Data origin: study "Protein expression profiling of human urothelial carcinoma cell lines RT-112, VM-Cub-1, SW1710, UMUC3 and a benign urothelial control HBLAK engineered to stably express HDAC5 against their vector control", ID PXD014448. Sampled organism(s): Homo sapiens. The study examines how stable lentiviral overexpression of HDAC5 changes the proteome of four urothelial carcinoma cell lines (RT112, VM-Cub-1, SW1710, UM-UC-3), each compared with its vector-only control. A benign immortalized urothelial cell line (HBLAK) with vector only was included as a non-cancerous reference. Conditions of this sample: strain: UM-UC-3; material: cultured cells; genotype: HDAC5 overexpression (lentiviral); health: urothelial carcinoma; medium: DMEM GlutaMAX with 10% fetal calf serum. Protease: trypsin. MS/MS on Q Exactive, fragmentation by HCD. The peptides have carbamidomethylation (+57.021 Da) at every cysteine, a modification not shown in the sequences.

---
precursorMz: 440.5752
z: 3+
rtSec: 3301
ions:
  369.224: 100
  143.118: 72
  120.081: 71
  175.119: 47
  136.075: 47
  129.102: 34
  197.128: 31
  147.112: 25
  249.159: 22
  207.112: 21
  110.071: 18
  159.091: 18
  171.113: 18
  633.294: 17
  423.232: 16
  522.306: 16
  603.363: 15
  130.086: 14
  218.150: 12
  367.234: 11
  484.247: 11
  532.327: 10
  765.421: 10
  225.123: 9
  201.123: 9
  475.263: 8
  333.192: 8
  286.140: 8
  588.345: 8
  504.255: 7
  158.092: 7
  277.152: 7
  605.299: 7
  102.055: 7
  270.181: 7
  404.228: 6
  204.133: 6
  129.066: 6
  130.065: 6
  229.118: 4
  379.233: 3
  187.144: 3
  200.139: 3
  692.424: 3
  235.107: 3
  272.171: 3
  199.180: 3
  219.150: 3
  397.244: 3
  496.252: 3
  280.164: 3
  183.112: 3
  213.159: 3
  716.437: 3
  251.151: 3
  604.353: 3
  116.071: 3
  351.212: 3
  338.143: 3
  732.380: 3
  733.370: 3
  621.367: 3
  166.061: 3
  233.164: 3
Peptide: ARFEEVLAWAK
Match confidence: 99%
Mods: none
Calculated mass: 1318.7034 Da
Bonds covered: 7 of 10
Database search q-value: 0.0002
Organism: Homo sapiens
Annotated peaks:
147.11  y1+
218.15  y2+
404.23  y3+
475.26  y4+
588.35  y5+
504.26  b4+
633.29  b5+
732.38  b6+
423.23  b7++
129.10  y1-H2O+
130.09  y1-NH3+
200.14  y2-H2O+
201.12  y2-NH3+
605.30  a5+
102.06  imm E
120.08  imm F
159.09  imm W